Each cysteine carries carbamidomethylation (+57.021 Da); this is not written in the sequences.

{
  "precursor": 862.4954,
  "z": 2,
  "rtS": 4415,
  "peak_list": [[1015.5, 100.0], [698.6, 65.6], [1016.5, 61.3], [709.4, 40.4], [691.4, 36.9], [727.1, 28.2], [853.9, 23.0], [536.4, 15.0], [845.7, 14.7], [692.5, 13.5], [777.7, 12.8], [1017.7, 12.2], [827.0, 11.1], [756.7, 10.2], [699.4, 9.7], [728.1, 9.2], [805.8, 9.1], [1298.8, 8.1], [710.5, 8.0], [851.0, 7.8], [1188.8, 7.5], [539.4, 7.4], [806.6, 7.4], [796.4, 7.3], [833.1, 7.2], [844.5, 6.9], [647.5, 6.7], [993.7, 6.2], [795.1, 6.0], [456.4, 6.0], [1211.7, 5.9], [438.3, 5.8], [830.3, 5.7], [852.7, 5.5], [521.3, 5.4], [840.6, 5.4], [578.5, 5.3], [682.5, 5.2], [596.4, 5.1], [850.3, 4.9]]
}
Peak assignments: y9 (1015.5), y13^2+ (698.6), y9 iso1 (1016.5), b8 (709.4), b8-H2O (691.4), y14^2+ (727.1), y4 (536.4), y7 (845.7), b8-H2O iso1 (692.5), y15^2+ (777.7), y12 (1298.8), b8 iso1 (710.5), b13 (1188.8), b6 (539.4), b6-H2O (521.3), b7-H2O (578.5), b7 (596.4)
Proposed sequence: GLTGPP[Oxidation]GLP[Oxidation]GPVIFTLR, 0.70; other, 0.30

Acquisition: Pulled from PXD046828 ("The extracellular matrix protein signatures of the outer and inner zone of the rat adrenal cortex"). The sample was taken from Rattus norvegicus. Experimental condition: strain: Sprague-Dawley; extract: decellularized extracellular matrix; sex: female. Enzymatic digestion was performed using trypsin. Data were collected with CID fragmentation on LTQ Orbitrap Velos. Fragment tolerance: 0.5 m/z.